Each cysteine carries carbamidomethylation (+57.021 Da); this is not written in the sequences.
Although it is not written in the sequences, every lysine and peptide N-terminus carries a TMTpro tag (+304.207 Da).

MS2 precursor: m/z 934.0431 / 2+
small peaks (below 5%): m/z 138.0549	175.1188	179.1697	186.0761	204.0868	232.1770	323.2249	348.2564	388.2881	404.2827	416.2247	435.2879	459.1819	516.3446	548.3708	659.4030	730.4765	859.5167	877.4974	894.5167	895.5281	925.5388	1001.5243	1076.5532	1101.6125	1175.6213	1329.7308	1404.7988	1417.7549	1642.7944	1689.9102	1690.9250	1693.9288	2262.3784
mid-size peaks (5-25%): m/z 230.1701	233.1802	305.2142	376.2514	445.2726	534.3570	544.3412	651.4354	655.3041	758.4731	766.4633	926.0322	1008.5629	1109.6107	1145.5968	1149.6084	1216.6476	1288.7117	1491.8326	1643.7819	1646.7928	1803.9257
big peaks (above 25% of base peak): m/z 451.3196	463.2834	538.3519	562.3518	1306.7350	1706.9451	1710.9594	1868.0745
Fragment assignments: cleaved tag (305.21) | a_1 (348.26) | b_1 (376.25) | a_2 (435.29) | b_2-H2O (445.27) | y_1 (451.32) | int. TNQD (459.18) | b_2 (463.28) | a_3 (534.36) | y_2 (538.35) | b_3-H2O (544.34) | b_3 (562.35) | y_3 (651.44) | int. PVTNQD (655.30) | b_4 (659.40) | a_5 (730.48) | b_5 (758.47) | y_4 (766.46) | b_6 (859.52) | y_5-NH3 (877.50) | y_5 (894.52) | y_6 (1008.56) | b_8 (1101.61) | y_7 (1109.61) | b_9 (1216.65) | y_9-NH3 (1288.71) | b_10 (1329.73) | y_10 (1404.80) | y_11 (1491.83)
Possible sequences:
#1 ASVPVTNQDISK (0.99)
Theoretical neutral mass: 1866.0708 Da | Precursor mass error: +0.5 ppm | Explained intensity: 49% | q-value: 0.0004 | Source protein: SH3 and PX domain-containing protein 2B (SH3PXD2B, A0A9F2QZN4) | Organism: Python bivittatus | Neutral mass: 1866.072 Da | Order taken from the database: none

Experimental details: Derived from Python bivittatus. The sample: material: heart ventricle tissue; mixed: pooled feeding timepoints (TMT multiplex). The enzyme used for digestion was trypsin. What were the spectra measured on? Q Exactive HF-X. The peak lists were processed by MaxQuant, which moves fragments of known charge to their 1+ m/z.